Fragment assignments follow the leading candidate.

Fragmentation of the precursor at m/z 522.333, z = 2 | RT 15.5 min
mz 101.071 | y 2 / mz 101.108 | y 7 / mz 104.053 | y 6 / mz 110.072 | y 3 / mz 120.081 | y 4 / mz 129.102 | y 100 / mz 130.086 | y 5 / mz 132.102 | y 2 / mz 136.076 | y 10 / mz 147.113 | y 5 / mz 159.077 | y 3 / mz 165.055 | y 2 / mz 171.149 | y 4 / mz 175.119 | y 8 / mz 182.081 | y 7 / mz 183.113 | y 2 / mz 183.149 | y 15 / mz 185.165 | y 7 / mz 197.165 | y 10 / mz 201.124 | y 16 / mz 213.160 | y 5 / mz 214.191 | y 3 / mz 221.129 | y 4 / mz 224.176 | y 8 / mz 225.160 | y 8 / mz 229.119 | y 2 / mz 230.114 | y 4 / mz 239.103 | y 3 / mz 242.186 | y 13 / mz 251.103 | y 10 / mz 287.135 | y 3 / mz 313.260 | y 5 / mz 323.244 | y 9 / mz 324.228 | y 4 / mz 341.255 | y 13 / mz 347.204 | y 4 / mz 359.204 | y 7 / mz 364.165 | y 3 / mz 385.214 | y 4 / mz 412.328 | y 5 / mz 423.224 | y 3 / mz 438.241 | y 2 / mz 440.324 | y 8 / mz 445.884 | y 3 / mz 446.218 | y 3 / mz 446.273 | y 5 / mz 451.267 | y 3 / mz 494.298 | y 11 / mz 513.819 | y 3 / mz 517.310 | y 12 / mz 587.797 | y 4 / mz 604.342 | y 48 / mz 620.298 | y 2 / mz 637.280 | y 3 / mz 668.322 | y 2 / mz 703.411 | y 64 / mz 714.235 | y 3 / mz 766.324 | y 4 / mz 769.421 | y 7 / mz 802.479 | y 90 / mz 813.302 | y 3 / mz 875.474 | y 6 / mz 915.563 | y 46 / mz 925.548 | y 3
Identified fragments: [(175.119, "y1+ +R"), (347.204, "y3+ +AT"), (446.273, "y4+ +V"), (517.310, "y5+ +A"), (604.342, "y6+ +S"), (703.411, "y7+ +V"), (802.479, "y8+ +V"), (915.563, "y9+ +L"), (242.186, "b2+ +KL"), (341.255, "b3+ +V"), (440.324, "b4+ +V"), (224.176, "b2-H2O+"), (225.160, "b2-NH3+"), (323.244, "b3-H2O+"), (324.228, "b3-NH3+"), (101.108, "a1+"), (214.191, "a2+"), (313.260, "a3+"), (412.328, "a4+"), (513.819, "precursor-NH3++"), (159.077, "int(SA)"), (185.165, "int(LV-CO)"), (213.160, "int(LV)")]
Likeliest peptide: KLVVSAVATR
Reliability: confident, 99%
Alternative assignments: n/a
Formula: C46H86N14O13
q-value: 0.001

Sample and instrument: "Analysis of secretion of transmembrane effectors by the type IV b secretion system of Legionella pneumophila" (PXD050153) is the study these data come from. The analysed material came from Legionella pneumophila. Digestion of the proteins employed trypsin. Mass spectrometer: Q Exactive. Fragmentation method: HCD.